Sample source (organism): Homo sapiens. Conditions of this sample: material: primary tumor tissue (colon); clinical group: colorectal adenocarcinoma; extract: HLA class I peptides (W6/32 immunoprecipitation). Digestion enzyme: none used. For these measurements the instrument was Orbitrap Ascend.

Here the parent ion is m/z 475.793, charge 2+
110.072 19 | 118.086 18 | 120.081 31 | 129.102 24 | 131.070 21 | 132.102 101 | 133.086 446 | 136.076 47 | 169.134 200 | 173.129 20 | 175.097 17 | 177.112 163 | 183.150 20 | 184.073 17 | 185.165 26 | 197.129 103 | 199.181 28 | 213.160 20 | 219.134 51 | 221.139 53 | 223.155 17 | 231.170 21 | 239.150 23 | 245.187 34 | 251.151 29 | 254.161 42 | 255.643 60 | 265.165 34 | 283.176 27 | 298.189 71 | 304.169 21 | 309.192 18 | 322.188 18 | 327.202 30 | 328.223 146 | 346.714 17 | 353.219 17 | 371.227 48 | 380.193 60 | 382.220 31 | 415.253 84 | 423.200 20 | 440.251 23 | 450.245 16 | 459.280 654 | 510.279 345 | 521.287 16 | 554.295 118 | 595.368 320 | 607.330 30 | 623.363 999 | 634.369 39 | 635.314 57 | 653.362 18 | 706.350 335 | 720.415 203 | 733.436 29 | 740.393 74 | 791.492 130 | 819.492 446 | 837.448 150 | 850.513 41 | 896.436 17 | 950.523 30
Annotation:
132.102  y1
213.160  y2-H2O
231.170  y2
254.161  b2
255.643  b4^2
328.223  y3
382.220  b3
510.279  b4
595.368  a5
623.363  b5
720.415  b6
791.492  a7
819.492  b7
Rank 1: RPQQIPVL
Est. probability: 99%
Also possible: nothing close
Modified residues: none
Monoisotopic mass: 949.5709 Da
Explained intensity: 45%
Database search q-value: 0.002
Taxon: Homo sapiens
Precursor neutral mass: 949.571 Da
Residues whose order the peaks leave open: R1-P2